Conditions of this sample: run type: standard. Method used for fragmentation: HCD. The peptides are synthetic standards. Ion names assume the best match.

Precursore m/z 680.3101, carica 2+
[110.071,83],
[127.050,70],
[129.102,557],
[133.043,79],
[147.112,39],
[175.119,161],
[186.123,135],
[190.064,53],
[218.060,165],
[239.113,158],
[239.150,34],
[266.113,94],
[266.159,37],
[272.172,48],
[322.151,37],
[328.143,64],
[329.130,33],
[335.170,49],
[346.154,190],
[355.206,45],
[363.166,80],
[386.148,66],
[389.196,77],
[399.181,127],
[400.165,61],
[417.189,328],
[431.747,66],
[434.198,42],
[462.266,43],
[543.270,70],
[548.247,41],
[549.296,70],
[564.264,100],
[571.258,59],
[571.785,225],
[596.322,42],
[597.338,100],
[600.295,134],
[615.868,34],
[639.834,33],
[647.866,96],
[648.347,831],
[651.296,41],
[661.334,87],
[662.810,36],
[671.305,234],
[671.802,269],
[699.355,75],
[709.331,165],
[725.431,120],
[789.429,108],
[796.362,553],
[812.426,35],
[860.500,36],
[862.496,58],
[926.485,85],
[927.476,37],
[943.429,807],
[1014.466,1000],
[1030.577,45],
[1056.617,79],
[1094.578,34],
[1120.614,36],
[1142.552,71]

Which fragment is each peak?
133.043 = a1; 175.119 = y1; 186.123 = internal GK; 190.064 = a2; 218.060 = b2; 328.143 = b3-H2O; 329.130 = b3-NH3; 346.154 = b3; 389.196 = a4; 399.181 = b4-H2O; 400.165 = b4-NH3; 417.189 = b4; 462.266 = y4; 549.296 = y5; 564.264 = b5; 571.785 = y10^2+; 600.295 = y11^2+; 651.296 = b6; 671.305 = p-H2O^2+; 671.802 = p-NH3^2+; 709.331 = y6; 796.362 = y7; 943.429 = y8; 1014.466 = y9; 1142.552 = y10

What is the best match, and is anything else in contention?
C(+57.02)GKAFSC(+57.02)SSSIR (confident)

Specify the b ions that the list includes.
b2, b3, b4, b5 and b6.